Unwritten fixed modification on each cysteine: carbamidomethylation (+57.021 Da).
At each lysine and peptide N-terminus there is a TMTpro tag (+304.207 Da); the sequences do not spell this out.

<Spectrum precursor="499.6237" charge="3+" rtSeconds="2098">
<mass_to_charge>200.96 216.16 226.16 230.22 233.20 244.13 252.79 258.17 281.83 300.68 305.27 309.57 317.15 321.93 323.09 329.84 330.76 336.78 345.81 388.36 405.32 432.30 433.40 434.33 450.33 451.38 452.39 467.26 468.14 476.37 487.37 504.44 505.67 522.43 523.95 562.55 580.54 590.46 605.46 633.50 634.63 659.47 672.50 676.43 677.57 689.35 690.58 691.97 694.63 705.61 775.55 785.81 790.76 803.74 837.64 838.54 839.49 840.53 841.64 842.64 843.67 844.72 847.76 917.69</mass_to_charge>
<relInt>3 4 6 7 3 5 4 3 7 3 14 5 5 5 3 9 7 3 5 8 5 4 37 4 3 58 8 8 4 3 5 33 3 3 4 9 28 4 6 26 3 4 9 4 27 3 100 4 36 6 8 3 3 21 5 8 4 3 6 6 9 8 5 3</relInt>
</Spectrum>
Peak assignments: 451.38 y1, 580.54 y2, 694.63 y3, 504.44 b2, 633.50 b3, 690.58 b4, 345.81 b4²⁺, 803.74 b5, 917.69 b6, 562.55 y2-H2O, 677.57 y3-NH3, 672.50 b4-H2O, 605.46 a3, 452.39 y1 isotope, 634.63 b3 isotope
Top hit: QAEGLNEK - near certain
Monoisotopic mass: 1495.8492 Da
Mass error: +0.1 ppm
Explained intensity: 57%
Backbone bonds with an ion: 6 of 7
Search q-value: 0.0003
Protein match: ATP-dependent DNA helicase Q1 (Recql, Q9Z129)

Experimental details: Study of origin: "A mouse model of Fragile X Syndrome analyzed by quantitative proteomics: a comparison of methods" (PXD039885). The sample was prepared from Mus musculus. Experimental condition: material: cerebellum; tmt mix: wild type and Fmr1 knockout. Digest: trypsin. MS/MS on Orbitrap Eclipse, fragmentation by HCD. The fragment scans are low resolution (about ±0.5 m/z).